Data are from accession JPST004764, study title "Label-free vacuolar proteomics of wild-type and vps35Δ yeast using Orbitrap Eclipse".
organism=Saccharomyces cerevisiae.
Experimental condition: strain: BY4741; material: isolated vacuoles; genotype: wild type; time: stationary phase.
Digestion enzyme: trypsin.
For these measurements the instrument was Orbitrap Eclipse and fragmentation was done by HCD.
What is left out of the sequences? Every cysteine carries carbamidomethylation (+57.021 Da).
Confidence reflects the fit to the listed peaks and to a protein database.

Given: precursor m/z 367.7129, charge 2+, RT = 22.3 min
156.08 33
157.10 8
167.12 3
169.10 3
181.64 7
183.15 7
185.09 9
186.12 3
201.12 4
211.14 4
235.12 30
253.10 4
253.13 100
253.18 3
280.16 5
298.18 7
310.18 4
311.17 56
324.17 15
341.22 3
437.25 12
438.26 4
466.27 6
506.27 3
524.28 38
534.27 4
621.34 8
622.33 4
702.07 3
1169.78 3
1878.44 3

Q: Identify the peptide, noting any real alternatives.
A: IPSLAPH
Confidence: confident
Other contenders: nothing close

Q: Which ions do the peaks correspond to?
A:
| m/z | ion |
|---|---|
| 156.08 | y1 |
| 157.10 | int(PS-CO) |
| 169.10 | int(AP) |
| 183.15 | a2 |
| 185.09 | int(PS) |
| 201.12 | int(SL) |
| 211.14 | b2 |
| 235.12 | y2-H2O |
| 253.13 | y2 |
| 280.16 | b3-H2O |
| 298.18 | b3 |
| 311.17 | y6²⁺ |
| 324.17 | y3 |
| 437.25 | y4 |
| 466.27 | int(PSLAP) |
| 506.27 | y5-H2O |
| 524.28 | y5 |
| 621.34 | y6 |

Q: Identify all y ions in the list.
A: y1, y2, y3, y4, y5 and y6.

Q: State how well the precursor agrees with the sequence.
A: From the calculated m/z, 367.7134, an error of -1.4 ppm follows.

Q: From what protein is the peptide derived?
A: Vacuolar aminopeptidase 1 (APE1, P14904), residues 204 to 210.